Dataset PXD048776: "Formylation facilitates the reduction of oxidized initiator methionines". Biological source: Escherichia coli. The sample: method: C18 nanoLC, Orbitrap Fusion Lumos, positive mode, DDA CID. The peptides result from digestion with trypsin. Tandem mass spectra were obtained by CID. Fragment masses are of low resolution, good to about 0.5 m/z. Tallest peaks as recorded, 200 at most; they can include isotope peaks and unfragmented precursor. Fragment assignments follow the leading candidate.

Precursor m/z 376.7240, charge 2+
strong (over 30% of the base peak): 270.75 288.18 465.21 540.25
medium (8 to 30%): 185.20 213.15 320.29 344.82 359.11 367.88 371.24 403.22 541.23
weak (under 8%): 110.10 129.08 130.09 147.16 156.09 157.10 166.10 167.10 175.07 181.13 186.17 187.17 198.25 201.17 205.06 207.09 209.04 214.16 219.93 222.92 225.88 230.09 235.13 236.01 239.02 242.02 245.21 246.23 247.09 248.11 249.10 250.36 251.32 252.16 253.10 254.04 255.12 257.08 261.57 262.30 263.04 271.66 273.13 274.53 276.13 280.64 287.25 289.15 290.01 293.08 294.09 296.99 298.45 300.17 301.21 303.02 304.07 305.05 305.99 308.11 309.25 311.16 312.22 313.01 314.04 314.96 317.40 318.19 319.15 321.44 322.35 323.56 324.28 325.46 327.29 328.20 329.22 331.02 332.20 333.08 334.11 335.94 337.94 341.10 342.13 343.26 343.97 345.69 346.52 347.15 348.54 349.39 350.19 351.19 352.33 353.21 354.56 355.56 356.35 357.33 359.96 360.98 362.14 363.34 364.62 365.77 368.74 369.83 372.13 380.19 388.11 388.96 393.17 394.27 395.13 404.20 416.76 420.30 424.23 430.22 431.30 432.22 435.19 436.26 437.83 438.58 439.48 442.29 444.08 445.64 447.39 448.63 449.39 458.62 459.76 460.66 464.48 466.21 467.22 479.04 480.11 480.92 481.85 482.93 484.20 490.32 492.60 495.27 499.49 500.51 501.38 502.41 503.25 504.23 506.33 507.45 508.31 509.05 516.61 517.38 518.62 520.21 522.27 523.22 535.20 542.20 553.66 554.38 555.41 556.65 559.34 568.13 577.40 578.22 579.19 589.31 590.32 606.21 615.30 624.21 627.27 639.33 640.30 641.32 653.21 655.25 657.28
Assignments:
253.10  b3-H2O+
270.75  b3+
288.18  y2+
465.21  b5+
466.21  b5+ isotope
Candidate sequences:
1. QAAPPLR 0.65
2. something else 0.35
Observed mass: 751.433 Da